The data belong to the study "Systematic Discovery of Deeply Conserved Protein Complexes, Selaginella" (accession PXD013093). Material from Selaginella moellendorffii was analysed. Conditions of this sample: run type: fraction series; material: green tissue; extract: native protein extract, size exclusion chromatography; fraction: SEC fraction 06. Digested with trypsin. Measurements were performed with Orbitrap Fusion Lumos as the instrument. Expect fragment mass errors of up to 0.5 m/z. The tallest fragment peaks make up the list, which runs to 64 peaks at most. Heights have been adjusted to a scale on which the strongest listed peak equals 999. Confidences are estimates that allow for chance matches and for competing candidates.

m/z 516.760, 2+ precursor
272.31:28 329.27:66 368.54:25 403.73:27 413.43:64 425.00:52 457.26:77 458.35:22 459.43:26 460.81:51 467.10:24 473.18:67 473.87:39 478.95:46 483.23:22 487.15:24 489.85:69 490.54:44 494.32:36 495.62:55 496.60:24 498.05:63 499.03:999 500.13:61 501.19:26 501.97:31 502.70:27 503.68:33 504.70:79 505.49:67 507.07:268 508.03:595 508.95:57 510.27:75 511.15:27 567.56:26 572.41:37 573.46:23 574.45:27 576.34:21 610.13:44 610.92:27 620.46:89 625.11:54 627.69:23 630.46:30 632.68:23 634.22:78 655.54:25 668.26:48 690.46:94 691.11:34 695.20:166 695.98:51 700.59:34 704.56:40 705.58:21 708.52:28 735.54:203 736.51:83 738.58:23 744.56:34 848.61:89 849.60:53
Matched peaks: {"272.31": "y2", "329.27": "y3", "620.46": "y5", "735.54": "y6", "848.61": "y7", "413.43": "b4", "576.34": "b5", "704.56": "b6", "508.03": "prec-H2O++", "705.58": "b6 iso1", "736.51": "y6 iso1", "849.60": "y7 iso1"}
ID: SPIDYQGPR 99%
Molecular formula: C45H69N13O15 | Monoisotopic mass: 1031.5036 Da | Share of listed intensity explained: 28%